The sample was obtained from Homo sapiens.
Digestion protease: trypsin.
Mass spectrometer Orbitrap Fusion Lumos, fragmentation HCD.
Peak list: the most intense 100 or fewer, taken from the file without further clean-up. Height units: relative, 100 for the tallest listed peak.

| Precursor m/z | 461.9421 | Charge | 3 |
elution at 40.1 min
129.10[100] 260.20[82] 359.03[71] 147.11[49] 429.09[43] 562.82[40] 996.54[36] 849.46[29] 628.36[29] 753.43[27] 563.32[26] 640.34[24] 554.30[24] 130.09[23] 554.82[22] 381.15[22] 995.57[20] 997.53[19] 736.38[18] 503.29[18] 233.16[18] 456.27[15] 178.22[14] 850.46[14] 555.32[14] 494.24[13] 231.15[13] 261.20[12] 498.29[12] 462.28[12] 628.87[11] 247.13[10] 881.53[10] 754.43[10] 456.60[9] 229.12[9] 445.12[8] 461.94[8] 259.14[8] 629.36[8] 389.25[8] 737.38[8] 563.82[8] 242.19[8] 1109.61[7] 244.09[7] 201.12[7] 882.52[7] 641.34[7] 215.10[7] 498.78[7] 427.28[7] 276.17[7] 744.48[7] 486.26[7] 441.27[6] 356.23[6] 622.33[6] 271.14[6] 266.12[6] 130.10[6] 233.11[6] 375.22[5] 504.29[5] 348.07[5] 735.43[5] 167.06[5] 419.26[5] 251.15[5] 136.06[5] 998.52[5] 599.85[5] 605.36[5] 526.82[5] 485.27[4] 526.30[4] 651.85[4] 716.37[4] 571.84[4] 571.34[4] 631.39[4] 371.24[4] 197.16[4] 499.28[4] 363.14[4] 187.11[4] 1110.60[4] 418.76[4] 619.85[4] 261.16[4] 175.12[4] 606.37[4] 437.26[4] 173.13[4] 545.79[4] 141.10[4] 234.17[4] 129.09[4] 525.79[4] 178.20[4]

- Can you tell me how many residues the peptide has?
  Peptide length = 10 residues.

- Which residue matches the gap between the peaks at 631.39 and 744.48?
  Gap 113.09: leucine or isoleucine (L/I), residue mass 113.08.

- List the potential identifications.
  KFIK(+114.04)LHQDLK (confidence 99%)

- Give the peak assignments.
  147.11 is y1 | 260.20 is y2 | 375.22 is y3 | 503.29 is y4 | 640.34 is y5 | 753.43 is y6 | 995.57 is y7 | 498.29 is y7^2+ | 628.36 is y9^2+ | 276.17 is b2 | 389.25 is b3 | 631.39 is b4 | 744.48 is b5 | 881.53 is b6 | 441.27 is b6^2+ | 562.82 is b8^2+ | 129.10 is y1-18 | 130.09 is y1-17 | 242.19 is y2-18 | 485.27 is y4-18 | 486.26 is y4-17 | 622.33 is y5-18 | 619.85 is y9-17^2+ | 259.14 is b2-17 | 371.24 is b3-18 | 554.30 is b8-17^2+ | 456.27 is precursor-17^3+ | 461.94 is precursor^3+ | 201.12 is internal DL-28 | 229.12 is internal DL | 233.16 is internal FI-28 | 244.09 is internal QD | 251.15 is internal LH | 261.16 is internal FI | 266.12 is internal HQ | 356.23 is internal IK(+114.04) | 381.15 is internal HQD | 494.24 is internal LHQD | 606.37 is internal IK(+114.04)LH | 130.10 is y1-18 13C | 234.17 is internal FI-28 13C | 261.20 is y2 13C | 456.60 is precursor-17^3+ 13C | 462.28 is precursor^3+ 13C | 498.78 is y7^2+ 13C | 563.32 is b8^2+ 13C | 563.82 is b8^2+ 13C2 | 628.87 is y9^2+ 13C | 629.36 is y9^2+ 13C2 | 641.34 is y5 13C | 754.43 is y6 13C

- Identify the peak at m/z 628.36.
  At m/z 628.36 the ion is y9^2+, which denotes the last 9 residues (FIKLHQDLK), charge 2+.